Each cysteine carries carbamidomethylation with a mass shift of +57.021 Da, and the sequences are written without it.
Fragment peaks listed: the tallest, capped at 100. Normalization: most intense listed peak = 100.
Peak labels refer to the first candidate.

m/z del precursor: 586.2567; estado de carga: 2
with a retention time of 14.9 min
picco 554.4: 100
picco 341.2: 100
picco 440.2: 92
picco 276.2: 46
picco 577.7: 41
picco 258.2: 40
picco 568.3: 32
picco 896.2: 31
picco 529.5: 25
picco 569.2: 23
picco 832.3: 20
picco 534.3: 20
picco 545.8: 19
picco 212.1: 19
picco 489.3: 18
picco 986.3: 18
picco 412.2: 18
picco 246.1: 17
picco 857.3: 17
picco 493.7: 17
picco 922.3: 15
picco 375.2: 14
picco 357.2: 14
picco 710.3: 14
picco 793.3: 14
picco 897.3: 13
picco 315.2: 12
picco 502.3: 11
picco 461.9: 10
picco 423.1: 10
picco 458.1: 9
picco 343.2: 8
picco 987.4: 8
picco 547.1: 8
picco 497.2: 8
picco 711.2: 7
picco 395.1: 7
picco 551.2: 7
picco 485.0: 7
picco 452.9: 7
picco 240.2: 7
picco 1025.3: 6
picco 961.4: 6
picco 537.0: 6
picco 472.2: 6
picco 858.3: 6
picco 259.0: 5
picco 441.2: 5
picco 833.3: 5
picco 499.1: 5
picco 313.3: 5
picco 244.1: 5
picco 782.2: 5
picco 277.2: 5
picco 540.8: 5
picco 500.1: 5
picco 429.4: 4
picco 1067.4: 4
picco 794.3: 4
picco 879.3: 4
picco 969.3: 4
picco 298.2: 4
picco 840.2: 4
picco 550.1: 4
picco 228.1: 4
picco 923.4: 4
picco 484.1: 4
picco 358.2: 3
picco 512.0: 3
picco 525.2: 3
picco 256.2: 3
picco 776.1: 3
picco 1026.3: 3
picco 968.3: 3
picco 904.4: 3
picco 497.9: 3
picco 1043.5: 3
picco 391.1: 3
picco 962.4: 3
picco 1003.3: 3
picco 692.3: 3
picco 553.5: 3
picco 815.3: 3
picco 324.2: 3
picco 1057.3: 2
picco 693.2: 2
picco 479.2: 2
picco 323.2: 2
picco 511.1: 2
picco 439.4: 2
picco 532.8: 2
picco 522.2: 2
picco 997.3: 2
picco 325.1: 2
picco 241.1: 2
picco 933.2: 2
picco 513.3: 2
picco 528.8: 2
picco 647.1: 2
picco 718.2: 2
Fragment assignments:
- y2+, 276.2
- y4+, 547.1
- y5+, 710.3
- y6+, 857.3
- y7+, 986.3
- y7++, 493.7
- y8+, 1057.3
- y8++, 529.5
- b3+, 315.2
- b7+, 896.2
- b8+, 1025.3
- y5-H2O+, 692.3
- y6-NH3+, 840.2
- y7-H2O+, 968.3
- y7-NH3+, 969.3
- b7-NH3+, 879.3
- precursor-H2O++, 577.7
- y5+ iso1, 711.2
- y6+ iso1, 858.3
- b7+ iso1, 897.3
- y7+ iso1, 987.4
- b8+ iso1, 1026.3
Proposed peptides: {"NAEM[Oxidation]YRDEK": 0.99}
Monoisotopic mass: 1170.4975 Da; Matched intensity: 26%; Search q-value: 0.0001; Protein: Uncharacterized methyltransferase YcgJ (ycgJ, O31474); Stretches of unproven order: R6-D7

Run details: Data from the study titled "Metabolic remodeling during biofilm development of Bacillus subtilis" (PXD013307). The material is from Bacillus subtilis subsp. subtilis NCIB 3610 = ATCC 6051 = DSM 10. Sample conditions: strain: NCIB 3610; material: pellicle biofilm cells; time: 28 h. The digestion used trypsin. Precursors were fragmented using HCD. Fragments were measured at unit resolution, so match them within 0.5 m/z.